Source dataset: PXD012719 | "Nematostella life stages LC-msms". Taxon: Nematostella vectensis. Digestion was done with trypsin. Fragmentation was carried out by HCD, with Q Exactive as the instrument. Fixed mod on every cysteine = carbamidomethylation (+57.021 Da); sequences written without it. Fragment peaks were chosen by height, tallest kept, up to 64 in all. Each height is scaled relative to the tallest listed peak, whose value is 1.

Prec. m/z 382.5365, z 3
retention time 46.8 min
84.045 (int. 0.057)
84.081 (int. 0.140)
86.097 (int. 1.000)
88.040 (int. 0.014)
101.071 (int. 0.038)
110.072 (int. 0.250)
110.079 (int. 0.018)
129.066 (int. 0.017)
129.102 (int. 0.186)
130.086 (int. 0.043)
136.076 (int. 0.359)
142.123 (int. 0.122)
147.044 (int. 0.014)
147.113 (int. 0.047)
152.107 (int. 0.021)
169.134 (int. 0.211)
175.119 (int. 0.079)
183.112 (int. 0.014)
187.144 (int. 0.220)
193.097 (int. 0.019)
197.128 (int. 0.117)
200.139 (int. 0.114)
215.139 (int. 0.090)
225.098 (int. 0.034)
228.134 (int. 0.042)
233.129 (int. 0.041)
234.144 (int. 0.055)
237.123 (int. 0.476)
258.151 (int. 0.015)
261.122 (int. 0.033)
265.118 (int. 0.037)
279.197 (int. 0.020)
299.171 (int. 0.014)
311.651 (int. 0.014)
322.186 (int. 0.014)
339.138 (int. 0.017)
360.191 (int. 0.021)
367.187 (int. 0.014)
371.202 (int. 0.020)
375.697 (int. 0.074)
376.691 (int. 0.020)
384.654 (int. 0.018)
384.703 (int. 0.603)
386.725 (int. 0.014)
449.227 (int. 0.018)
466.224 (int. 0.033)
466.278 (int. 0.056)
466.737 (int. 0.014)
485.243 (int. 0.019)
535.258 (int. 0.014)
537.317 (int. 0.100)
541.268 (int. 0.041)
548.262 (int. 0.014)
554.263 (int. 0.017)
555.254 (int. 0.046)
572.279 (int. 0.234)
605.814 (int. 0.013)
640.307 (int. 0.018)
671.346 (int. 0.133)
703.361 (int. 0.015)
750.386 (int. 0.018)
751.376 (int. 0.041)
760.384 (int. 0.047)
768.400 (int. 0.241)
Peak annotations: imm(K-NH3) at 84.081 | imm(L/I) at 86.097 | imm(H) at 110.072 | y1-H2O at 129.102 | y1-NH3 at 130.086 | imm(Y) at 136.076 | y1 at 147.113 | a2 at 187.144 | b2-H2O at 197.128 | b2 at 215.139 | internal HS at 225.098 | internal YP-CO at 233.129 | y2 at 234.144 | internal TY-CO at 237.123 | internal YP at 261.122 | internal TY at 265.118 | internal SNH at 339.138 | b3-H2O at 360.191 | y3 at 371.202 | y7-H2O(2+) at 375.697 | y7(2+) at 384.703 | y4 at 485.243 | internal PVSNH at 535.258 | y5-H2O at 554.263 | y5-NH3 at 555.254 | y5 at 572.279 | y6 at 671.346 | y7-H2O at 750.386 | y7-NH3 at 751.376 | y7 at 768.400
Sequence: ITYPVSNHSK
Certainty: secure
Molecular formula: C51H80N14O16; Error: -0.0 ppm; Order not fixed by the main ion series: I1-T2